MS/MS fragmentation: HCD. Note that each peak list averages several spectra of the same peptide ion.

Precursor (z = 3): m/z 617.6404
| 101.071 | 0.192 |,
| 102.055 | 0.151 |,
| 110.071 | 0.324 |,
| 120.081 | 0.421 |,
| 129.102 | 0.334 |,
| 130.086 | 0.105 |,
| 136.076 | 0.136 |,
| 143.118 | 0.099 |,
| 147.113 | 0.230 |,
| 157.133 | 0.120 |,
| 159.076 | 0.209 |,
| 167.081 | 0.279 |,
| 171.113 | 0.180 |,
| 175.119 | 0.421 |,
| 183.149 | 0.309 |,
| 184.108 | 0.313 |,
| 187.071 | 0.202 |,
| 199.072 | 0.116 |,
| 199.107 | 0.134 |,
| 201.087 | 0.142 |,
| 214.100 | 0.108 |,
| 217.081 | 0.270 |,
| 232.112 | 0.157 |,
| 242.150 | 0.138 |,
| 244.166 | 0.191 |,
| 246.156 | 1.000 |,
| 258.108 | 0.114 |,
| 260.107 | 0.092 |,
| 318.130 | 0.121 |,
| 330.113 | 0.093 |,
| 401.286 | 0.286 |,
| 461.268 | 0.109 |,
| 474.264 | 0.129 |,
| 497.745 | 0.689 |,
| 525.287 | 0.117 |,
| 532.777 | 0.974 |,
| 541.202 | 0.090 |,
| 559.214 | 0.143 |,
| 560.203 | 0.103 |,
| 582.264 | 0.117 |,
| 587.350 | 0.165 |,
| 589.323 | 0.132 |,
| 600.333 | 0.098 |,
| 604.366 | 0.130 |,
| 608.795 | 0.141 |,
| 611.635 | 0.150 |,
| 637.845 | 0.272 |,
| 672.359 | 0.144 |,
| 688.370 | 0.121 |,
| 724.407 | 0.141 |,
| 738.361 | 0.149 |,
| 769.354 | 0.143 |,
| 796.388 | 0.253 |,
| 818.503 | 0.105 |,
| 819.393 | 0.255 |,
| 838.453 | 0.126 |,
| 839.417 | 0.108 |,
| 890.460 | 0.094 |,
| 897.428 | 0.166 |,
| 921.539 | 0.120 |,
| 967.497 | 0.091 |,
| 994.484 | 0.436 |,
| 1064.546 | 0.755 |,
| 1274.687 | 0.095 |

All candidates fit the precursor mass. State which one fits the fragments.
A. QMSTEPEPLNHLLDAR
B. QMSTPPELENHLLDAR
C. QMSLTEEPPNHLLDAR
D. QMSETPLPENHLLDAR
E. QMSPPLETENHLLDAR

Answer: D

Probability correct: 99%
Identified fragments:
a(1) 101.071
Imm-E 102.055
Imm-H 110.071
DA-CO internal 159.076
TP-CO internal 171.113
y(1) 175.119
DA internal 187.071
SE-H2O internal 199.072
TP internal 199.107
SE internal 217.081
a(2) 232.112
y(2) 246.156
b(2) 260.107
SET internal 318.130
b(3)-NH3 330.113
y(4) 474.264
y(9)^2+ 532.777
b(5)-H2O 559.214
b(5)-NH3 560.203
y(5) 587.350
y(10)^2+ 589.323
p-H2O^3+ 611.635
y(11)^2+ 637.845
y(12)^2+ 688.370
y(6) 724.407
b(7)-H2O 769.354
y(7) 838.453
y(8) 967.497
y(9) 1064.546
y(11) 1274.687